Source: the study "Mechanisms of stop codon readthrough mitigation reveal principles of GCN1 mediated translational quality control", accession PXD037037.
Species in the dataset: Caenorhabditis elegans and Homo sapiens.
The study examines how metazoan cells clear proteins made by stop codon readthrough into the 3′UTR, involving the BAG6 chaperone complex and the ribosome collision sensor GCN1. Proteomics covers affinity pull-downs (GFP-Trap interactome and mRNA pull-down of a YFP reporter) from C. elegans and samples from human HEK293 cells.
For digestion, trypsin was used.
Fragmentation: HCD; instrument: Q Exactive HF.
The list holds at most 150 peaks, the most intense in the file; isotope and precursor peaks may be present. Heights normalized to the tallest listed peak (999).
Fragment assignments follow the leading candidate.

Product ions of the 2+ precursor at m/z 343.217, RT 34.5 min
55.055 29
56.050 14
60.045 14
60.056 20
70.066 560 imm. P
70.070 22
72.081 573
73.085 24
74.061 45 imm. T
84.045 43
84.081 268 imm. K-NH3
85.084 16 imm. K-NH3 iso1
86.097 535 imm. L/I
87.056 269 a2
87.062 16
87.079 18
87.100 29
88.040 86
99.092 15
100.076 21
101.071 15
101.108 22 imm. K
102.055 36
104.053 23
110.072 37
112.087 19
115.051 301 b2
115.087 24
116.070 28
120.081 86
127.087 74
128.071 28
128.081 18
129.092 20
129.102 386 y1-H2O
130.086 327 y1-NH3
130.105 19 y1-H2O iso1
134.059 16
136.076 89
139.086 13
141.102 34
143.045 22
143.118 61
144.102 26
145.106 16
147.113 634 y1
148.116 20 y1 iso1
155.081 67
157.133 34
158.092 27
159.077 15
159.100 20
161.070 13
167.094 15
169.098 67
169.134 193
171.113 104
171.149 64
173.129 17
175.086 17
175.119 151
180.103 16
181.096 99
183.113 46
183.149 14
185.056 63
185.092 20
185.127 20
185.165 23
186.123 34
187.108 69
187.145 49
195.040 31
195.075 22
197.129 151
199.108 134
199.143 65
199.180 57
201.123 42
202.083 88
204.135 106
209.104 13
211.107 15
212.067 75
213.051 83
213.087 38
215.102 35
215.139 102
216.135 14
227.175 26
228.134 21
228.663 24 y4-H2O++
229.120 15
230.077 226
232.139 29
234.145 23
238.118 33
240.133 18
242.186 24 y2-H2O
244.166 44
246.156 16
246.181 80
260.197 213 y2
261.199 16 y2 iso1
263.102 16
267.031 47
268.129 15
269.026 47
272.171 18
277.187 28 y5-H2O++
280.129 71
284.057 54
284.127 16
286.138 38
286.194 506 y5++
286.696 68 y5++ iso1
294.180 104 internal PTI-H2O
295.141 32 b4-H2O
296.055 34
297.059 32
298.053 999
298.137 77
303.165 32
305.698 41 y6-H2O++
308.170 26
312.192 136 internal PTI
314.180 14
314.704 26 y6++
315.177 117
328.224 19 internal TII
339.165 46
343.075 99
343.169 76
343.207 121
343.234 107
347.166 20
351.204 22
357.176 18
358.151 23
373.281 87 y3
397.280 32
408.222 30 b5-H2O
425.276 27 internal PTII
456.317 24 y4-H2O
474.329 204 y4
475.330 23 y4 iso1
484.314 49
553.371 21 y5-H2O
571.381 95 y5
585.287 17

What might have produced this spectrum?
GGPTIIK
How sure: 0.99
Other contenders: none

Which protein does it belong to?
FIP (Fungus-Induced Protein) Related (fipr-21, Q20277, Caenorhabditis elegans), residues 98 to 104.

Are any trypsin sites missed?
No.

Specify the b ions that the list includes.
b2.